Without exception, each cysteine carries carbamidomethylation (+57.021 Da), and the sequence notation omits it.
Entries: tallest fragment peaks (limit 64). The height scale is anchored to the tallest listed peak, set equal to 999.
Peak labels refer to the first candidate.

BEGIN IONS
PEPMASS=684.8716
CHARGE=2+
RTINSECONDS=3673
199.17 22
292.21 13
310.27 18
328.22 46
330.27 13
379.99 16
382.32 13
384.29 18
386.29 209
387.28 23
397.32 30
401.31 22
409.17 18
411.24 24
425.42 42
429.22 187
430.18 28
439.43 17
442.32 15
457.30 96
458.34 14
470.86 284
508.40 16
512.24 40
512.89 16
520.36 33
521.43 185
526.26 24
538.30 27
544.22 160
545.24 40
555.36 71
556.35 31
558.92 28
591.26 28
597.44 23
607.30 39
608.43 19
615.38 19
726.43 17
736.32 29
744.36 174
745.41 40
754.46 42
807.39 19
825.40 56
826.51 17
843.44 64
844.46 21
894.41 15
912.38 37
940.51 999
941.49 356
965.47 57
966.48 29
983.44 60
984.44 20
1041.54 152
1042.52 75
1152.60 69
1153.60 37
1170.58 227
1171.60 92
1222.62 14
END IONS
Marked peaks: 386.29 (y4); 457.30 (y5 +A); 544.22 (y6 +S); 744.36 (y8 +EA); 843.44 (y9 +V); 940.51 (y10 +P); 470.86 (y10^2); 1041.54 (y11 +T); 521.43 (y11^2); 1170.58 (y12 +E); 199.17 (b2 +VV); 328.22 (b3 +E); 429.22 (b4 +T); 754.46 (b7 +PVE); 912.38 (b9 +AS); 983.44 (b10 +A); 1222.62 (b13 +PAA); 1152.60 (y12-H2O); 411.24 (b4-H2O); 607.30 (b6-H2O); 736.32 (b7-H2O); 807.39 (b8-H2O); 894.41 (b9-H2O); 965.47 (b10-H2O); 401.31 (a4); 387.28 (y4 iso1); 430.18 (b4 iso1); 458.34 (y5 iso1); 545.24 (y6 iso1); 608.43 (b6-H2O iso1); 745.41 (y8 iso1); 844.46 (y9 iso1); 941.49 (y10 iso1); 984.44 (b10 iso1); 1042.52 (y11 iso1); 1171.60 (y12 iso1)
Peptide call: VVETPVEASAPAAK, 99%
Modifications: none
Molecular formula: C60H101N15O21
Monoisotopic mass: 1367.7296 Da
Explained intensity: 85%
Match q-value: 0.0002
Protein: histidine kinase (cheA, Q6MHS1)
Precursor neutral mass: 1367.729 Da
Stretches of unproven order: P11-A13

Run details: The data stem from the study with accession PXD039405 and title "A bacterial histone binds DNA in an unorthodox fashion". Conditions of this sample: organism: Bdellovibrio bacteriovorus; material: cells; extract: sucrose gradient top fraction (soluble cytosolic proteins); method: LTQ Orbitrap Velos, CID, 120 min stepped gradient. For digestion, trypsin was used. Acquired with CID fragmentation. The fragment scans are low resolution (about ±0.5 m/z).